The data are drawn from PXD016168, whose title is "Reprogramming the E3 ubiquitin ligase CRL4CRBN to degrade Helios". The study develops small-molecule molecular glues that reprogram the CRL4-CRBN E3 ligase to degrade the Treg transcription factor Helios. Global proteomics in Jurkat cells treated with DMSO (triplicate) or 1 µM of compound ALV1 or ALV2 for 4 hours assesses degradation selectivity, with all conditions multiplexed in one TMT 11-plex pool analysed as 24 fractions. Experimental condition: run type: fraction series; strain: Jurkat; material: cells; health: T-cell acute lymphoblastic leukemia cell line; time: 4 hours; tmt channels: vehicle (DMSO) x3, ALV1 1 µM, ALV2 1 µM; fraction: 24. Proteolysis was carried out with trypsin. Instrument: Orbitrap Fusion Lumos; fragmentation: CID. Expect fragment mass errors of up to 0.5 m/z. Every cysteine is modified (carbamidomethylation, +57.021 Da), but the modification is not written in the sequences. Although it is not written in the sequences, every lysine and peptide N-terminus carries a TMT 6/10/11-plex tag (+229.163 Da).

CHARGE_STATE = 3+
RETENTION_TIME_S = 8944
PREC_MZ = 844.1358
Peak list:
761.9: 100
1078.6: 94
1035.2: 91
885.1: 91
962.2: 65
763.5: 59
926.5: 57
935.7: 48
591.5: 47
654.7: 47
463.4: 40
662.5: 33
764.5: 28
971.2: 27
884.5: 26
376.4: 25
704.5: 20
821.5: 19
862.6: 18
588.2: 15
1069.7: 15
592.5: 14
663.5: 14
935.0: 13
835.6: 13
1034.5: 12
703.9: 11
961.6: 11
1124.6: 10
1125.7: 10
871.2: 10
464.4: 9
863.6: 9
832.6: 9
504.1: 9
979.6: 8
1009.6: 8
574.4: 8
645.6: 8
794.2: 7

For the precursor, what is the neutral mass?
Subtract 1.00728 from the m/z and multiply the result by 3: 2529.386 Da.

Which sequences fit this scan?
VLHGQEISVDVDFVTAQSK [confident, 99%]

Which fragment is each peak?
376.4 = y1; 463.4 = y2; 591.5 = y3; 662.5 = y4; 763.5 = y5; 862.6 = y6; 1009.6 = y7; 1124.6 = y8; 504.1 = b7^2; 654.7 = b10^2; 703.9 = b11^2; 761.9 = b12^2; 935.0 = b15^2; 1034.5 = b17^2; 574.4 = y3-NH3; 645.6 = b10-H2O^2; 961.6 = b16-H2O^2; 464.4 = y2 13C; 592.5 = y3 13C; 663.5 = y4 13C; 863.6 = y6 13C

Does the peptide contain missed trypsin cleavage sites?
The peptide contains none.

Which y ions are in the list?
y1, y2, y3, y4, y5, y6, y7 and y8.

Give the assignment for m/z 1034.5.
m/z 1034.5 is identified as b17^2, representing the first 17 residues (VLHGQEISVDVDFVTAQ), charge 2+.